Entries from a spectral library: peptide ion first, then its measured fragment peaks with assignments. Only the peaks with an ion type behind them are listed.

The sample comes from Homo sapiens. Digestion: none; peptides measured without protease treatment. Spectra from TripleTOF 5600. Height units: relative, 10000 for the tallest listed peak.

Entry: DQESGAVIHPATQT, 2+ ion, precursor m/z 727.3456
227.068 <8386> [b2-NH3]
231.101 <7282> [y2-NH3]
244.091 <9976> [b2]
373.132 <8890> [b3]
517.265 <8083> [y5]
636.304 <5127> [y6-H2O]
654.324 <7785> [y6]
767.399 <6141> [y7]
937.434 <5828> [b9]
994.525 <10000> [y10]
1081.555 <6214> [y11]
1210.604 <9763> [y12]
Conf.: almost certain

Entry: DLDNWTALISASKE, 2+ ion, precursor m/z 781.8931
159.090 <1361> [Imm-W]
201.122 <10000> [a2]
216.136 <2355> [SK internal]
229.115 <1749> [b2]
276.152 <2058> [y2]
344.136 <1161> [b3]
363.185 <1404> [y3]
434.226 <1729> [y4]
458.189 <1150> [b4]
521.263 <4238> [y5]
634.336 <1737> [y6]
644.290 <1328> [b5]
747.418 <1708> [y7]
799.323 <1464> [b7-NH3]
818.465 <1192> [y8]
919.509 <3503> [y9]
1105.592 <1105> [y10]
1334.675 <1161> [y12]
Conf.: almost certain